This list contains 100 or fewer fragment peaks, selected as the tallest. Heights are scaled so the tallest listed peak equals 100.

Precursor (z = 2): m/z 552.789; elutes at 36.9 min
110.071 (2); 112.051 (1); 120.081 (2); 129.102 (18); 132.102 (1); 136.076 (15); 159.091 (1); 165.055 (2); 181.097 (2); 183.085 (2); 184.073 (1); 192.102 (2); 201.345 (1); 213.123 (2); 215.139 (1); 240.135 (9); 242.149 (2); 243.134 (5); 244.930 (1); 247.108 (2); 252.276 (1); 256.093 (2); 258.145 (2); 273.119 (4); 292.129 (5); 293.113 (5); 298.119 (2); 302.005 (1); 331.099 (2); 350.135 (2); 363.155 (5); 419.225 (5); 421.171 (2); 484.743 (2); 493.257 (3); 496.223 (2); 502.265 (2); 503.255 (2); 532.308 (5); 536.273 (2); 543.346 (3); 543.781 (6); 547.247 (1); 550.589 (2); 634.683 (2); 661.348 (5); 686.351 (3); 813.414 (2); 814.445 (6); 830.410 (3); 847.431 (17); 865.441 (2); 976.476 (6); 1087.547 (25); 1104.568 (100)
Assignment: KEWELKNGT, probability 0.99
Modified residues: none | Chemical formula: C49H77N13O16 | Calculated monoisotopic mass: 1103.5611 Da | Intensity explained: 57% | Bonds covered: 7 of 8 | Protein's organism: Homo sapiens | Measured neutral mass: 1103.563 Da | Residues the ladder does not order: N7-G8
Fragment ions: 1104.568 parent; 847.431 y7; 240.135 b2-18; 543.781 parent-18^2; 976.476 y8; 814.445 b6; 661.348 y6; 532.308 y5; 419.225 y4; 273.119 y3-18; 686.351 b5; 830.410 y7-17; 493.257 b8^2; 258.145 b2; 484.743 b8-17^2; 159.091 Imm-W

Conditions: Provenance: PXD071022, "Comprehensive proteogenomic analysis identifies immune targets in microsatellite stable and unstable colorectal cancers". The sample is from Homo sapiens. Conditions of this sample: material: primary tumor tissue (large intestine); clinical group: colorectal adenocarcinoma; extract: HLA class I peptides (W6/32 immunoprecipitation). No digest: the peptides were measured without adding a protease. Measured on Orbitrap Ascend.